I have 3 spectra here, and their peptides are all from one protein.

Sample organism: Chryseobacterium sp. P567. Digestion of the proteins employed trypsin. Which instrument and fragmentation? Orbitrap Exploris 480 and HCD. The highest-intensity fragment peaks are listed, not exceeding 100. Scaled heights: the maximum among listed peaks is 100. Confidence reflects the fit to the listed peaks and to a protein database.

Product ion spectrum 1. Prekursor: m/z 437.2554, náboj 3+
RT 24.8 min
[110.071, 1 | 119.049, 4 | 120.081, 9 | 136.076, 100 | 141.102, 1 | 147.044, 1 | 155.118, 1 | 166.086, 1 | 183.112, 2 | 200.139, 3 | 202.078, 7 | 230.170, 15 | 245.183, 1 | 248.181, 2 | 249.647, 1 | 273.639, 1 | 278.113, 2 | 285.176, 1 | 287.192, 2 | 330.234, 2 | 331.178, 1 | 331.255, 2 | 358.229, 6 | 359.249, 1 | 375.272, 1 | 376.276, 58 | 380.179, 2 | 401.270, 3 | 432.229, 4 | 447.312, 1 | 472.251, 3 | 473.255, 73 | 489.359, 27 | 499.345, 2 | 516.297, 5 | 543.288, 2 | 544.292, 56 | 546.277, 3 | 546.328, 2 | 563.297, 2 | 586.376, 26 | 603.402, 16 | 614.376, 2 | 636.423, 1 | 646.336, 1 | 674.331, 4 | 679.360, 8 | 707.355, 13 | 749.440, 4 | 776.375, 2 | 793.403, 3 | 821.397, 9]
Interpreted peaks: 136.08 is imm. Y | 230.17 is cleaved tag | 245.18 is y2++ | 278.11 is int YN | 287.19 is b1+ | 330.23 is a2+ | 358.23 is b2+ | 359.25 is y1-NH3+ | 376.28 is y1+ | 473.26 is b3+ | 489.36 is y2+ | 516.30 is a4+ | 544.29 is b4+ | 586.38 is y3-NH3+ | 603.40 is y3+ | 679.36 is a5+ | 707.36 is b5+ | 749.44 is y4-NH3+ | 793.40 is a6+ | 821.40 is b6+
Candidate: (tmt)-GADAYNLK(tmt) (99%)

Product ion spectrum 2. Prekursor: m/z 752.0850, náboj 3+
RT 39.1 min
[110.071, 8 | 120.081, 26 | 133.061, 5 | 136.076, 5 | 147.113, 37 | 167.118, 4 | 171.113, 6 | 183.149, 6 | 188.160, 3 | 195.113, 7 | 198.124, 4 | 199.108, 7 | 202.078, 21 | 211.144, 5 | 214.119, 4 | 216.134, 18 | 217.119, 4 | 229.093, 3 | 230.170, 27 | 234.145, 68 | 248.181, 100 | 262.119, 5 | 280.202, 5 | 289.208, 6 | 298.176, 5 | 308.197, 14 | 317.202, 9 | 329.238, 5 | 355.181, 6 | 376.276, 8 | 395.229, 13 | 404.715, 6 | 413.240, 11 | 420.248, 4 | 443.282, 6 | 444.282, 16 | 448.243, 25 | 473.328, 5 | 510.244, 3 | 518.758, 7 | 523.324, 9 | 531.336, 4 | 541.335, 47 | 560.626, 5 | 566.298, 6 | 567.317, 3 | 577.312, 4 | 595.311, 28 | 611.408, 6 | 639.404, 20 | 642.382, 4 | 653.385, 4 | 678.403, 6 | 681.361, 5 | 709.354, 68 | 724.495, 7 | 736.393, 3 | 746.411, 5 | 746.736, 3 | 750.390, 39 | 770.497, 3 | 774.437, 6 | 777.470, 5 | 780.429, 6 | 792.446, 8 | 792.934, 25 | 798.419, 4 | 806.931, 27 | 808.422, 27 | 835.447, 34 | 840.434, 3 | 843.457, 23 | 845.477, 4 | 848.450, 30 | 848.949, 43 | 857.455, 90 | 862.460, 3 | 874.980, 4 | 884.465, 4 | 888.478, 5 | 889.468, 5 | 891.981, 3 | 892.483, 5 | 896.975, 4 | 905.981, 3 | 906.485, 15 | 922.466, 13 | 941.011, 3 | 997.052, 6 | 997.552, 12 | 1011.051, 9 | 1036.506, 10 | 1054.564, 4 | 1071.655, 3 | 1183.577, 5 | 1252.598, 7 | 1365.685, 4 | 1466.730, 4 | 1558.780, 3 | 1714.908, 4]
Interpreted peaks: 120.08 is imm. F | 230.17 is cleaved tag | 289.21 is a1+ | 298.18 is int PLS | 308.20 is int PPL | 317.20 is b1+ | 376.28 is y1+ | 395.23 is int PPLS | 420.25 is a2+ | 448.24 is b2+ | 567.32 is a3+ | 595.31 is b3+ | 681.36 is a4+ | 709.35 is b4+ | 746.41 is precursor-NH3+++ | 770.50 is y5+ | 780.43 is a5+ | 808.42 is b5+ | 922.47 is b6+ | 1036.51 is b7+ | 1071.66 is y8+ | 1183.58 is b8+ | 1252.60 is b9-H2O+ | 1365.69 is b10-H2O+ | 1466.73 is b11-H2O+
Candidate: (tmt)-SMFNVNNFSITPPLSK(tmt) (99%)

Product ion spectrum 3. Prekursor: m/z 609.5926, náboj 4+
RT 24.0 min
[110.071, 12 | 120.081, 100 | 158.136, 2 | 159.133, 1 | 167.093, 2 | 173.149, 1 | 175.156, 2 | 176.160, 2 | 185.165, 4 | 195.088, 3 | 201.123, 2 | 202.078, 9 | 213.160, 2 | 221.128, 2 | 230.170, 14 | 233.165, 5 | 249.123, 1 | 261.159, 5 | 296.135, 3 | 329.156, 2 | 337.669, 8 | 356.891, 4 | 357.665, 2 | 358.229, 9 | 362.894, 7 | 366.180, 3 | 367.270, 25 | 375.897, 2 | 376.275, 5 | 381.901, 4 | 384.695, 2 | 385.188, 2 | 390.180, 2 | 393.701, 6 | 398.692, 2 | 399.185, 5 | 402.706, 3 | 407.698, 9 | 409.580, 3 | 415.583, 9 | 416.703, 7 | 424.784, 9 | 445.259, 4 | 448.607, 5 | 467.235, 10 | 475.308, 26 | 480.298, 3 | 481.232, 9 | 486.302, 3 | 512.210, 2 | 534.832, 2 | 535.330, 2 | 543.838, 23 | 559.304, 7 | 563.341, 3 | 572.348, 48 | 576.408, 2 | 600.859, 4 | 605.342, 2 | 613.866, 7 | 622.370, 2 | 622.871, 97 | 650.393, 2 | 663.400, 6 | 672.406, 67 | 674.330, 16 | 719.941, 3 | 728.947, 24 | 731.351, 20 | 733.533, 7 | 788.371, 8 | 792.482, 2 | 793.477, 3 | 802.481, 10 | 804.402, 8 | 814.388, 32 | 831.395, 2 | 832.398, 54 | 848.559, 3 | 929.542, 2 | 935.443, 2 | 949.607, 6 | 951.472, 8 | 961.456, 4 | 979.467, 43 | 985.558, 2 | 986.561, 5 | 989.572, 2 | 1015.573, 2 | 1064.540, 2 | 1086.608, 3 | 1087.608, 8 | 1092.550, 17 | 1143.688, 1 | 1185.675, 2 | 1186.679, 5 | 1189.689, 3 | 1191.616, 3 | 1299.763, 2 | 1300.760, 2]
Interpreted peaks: 110.07 is imm. H | 120.08 is imm. F | 167.09 is int GH-CO | 185.17 is int LV-CO | 195.09 is int GH | 201.12 is int VT | 213.16 is int LV | 221.13 is int TF-CO | 230.17 is cleaved tag | 233.17 is int FL-CO | 249.12 is int TF | 261.16 is int FL | 296.14 is int TGH | 358.23 is b1+ | 362.89 is y5+++ | 367.27 is y2++ | 376.28 is y1+ | 381.90 is y6+++ | 415.58 is y7+++ | 424.78 is y3++ | 445.26 is b2+ | 448.61 is y8+++ | 475.31 is y4++ | 486.30 is y9+++ | 534.83 is y5-H2O++ | 535.33 is y5-H2O++ isotope | 543.84 is y5++ | 559.30 is b3+ | 563.34 is y6-H2O++ | 572.35 is y6++ | 605.34 is precursor-NH3++++ | 613.87 is y7-H2O++ | 622.87 is y7++ | 663.40 is y8-H2O++ | 672.41 is y8++ | 674.33 is b4+ | 719.94 is y9-H2O++ | 728.95 is y9++ | 731.35 is b5+ | 733.53 is y2+ | 793.48 is y10-H2O++ | 802.48 is y10++ | 804.40 is a6+ | 814.39 is b6-H2O+ | 832.40 is b6+ | 848.56 is y3+ | 949.61 is y4+ | 951.47 is a7+ | 961.46 is b7-H2O+ | 979.47 is b7+ | 1092.55 is b8+ | 1143.69 is y6+ | 1191.62 is b9+
Candidate: (tmt)-QSNDGTFLVTGHTDK(tmt)K(tmt) (99%)

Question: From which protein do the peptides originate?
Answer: OmpA family protein (EU348_11990, A0A411DNB2, Chryseobacterium indologenes).

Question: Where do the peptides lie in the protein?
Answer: SMFNVNNFSITPPLSK (58-73), QSNDGTFLVTGHTDKK (385-400), GADAYNLK (401-408).

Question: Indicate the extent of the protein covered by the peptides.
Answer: The covered part amounts to 40 of 503 residues (8%).